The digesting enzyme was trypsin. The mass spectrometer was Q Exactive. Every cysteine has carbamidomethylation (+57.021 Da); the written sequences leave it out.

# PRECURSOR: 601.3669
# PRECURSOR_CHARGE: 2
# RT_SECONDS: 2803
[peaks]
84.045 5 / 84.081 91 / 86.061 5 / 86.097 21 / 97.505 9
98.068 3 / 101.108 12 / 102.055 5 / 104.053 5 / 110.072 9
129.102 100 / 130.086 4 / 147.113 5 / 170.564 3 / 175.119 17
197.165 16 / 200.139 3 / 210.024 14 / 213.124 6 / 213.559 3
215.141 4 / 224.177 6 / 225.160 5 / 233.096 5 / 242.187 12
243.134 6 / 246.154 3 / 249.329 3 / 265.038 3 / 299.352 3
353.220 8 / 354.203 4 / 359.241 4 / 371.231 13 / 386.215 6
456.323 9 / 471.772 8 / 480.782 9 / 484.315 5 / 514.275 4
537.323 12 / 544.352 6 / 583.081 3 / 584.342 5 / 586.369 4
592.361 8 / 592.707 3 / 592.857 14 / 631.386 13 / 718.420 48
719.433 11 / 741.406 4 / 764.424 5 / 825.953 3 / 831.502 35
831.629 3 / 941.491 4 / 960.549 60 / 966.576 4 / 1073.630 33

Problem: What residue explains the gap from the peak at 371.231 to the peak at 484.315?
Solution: The two peaks differ by 113.084; this matches leucine or isoleucine (L/I), residue mass 113.084.

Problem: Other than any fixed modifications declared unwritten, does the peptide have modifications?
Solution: The answer is no.

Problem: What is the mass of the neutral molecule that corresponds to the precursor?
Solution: Result 1200.719 Da; calc: (m/z − 1.00728) × 2.

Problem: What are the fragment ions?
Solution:
175.119  y1
246.154  y2
359.241  y3
544.352  y5
631.386  y6
718.420  y7
831.502  y8
960.549  y9
480.782  y9^2+
1073.630  y10
537.323  y10^2+
242.187  b2
371.231  b3
484.315  b4
471.772  y9-H2O^2+
224.177  b2-H2O
225.160  b2-NH3
353.220  b3-H2O
354.203  b3-NH3
101.108  a1
592.361  prec-H2O^2+
592.857  prec-NH3^2+
215.141  LE-CO internal
243.134  LE internal
84.045  immonium E-H2O
84.081  immonium K-NH3
86.097  immonium L/I
102.055  immonium E

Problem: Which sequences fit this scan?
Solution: KLEISSGKLAR (prob. 0.99)

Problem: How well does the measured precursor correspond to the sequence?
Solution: With a calculated m/z of 601.3668, the error comes to +0.2 ppm.

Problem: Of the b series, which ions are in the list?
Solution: b2, b3 and b4.

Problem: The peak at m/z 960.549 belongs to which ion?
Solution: The ion y9 gives the peak at m/z 960.549; it corresponds to the last 9 residues (EISSGKLAR), charge 1+.